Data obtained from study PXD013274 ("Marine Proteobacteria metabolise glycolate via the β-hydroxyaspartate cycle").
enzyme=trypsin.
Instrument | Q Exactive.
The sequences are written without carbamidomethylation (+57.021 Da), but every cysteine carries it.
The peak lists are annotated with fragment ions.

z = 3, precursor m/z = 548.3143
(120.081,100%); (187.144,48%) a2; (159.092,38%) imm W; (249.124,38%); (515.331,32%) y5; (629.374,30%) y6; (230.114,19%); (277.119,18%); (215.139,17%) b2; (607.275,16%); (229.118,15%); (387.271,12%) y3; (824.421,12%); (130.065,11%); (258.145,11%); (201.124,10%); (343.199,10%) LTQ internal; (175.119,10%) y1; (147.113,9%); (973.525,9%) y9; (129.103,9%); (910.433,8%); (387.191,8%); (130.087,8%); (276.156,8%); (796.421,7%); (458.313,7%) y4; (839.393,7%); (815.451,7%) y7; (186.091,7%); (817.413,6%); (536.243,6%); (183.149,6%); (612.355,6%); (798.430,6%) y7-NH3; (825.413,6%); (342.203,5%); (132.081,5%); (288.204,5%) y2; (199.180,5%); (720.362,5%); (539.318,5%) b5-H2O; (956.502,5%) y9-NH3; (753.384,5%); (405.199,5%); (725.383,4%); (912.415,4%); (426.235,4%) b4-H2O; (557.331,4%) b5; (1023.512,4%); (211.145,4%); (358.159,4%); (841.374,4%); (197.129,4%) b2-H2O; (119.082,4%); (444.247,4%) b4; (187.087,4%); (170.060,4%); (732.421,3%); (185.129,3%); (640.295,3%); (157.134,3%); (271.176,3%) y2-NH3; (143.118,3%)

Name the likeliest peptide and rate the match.
TLTQLLGTWNGAVIR (confidence 0.98)

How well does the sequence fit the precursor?
Using the theoretical m/z of 548.3140, one obtains an error of +0.5 ppm.

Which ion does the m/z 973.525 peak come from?
The peak at m/z 973.525 is y9: the last 9 residues (GTWNGAVIR), charge 1+.

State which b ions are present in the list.
b2, b4 and b5.